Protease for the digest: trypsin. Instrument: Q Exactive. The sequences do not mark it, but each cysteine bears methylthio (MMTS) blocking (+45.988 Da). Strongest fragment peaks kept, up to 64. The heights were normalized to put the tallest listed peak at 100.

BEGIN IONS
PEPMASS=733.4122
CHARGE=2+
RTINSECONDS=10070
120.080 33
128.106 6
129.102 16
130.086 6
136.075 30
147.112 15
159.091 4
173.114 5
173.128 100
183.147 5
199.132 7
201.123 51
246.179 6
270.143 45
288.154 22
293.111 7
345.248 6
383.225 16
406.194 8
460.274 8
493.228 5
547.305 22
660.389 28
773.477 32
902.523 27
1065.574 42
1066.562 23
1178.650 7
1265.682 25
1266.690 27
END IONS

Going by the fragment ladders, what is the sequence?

Precursor at m/z 733.4122 and 2+, hence neutral mass 1464.810 Da.

y series | from C-terminus | start H2O + H+ (19.018):
y1 147.112: +128.094 = K
y2 246.179: +99.067 = V
y3 345.248: +99.069 = V
y4 460.274: +115.026 = D
y5 547.305: +87.031 = S
y6 660.389: +113.084 = L/I
y7 773.477: +113.088 = L/I
y8 902.523: +129.046 = E
y9 1065.574: +163.051 = Y
y10 1178.650: +113.076 = L/I
y11 1265.682: +87.032 = S
From the last y ion to the whole peptide (MH+): 200.14 = a gap that fits L/I + S, or T + V (order open)

From the N-terminus, the b series, with one proton (1.007) as its origin:
b2 201.123: +200.116 = a gap that fits L/I + S, or T + V (order open)
b3 288.154: +87.031 = S

These singly charged ions give only part of the sequence: [200.116 Da]SLYELLSDVVK. Mass does not tell L from I, so L stands for either.

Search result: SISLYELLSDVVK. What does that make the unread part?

200.116 = SI (calculated 200.116)
Its calculated mass is 1464.808 Da, and the precursor gives 1464.810.

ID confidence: confident
Peak annotations:
173.13,a2+
201.12,b2+
270.14,b3-H2O+
1065.57,y9+
773.48,y7+
136.08,Imm-Y
660.39,y6+
902.52,y8+
1266.69,y11+ M+1
1265.68,y11+
547.31,y5+
288.15,b3+
383.23,b4-H2O+
129.10,y1-H2O+
147.11,y1+
406.19,internal-LYE
460.27,y4+
293.11,internal-YE
1178.65,y10+
345.25,y3+
130.09,y1-NH3+
246.18,y2+
493.23,internal-SLYE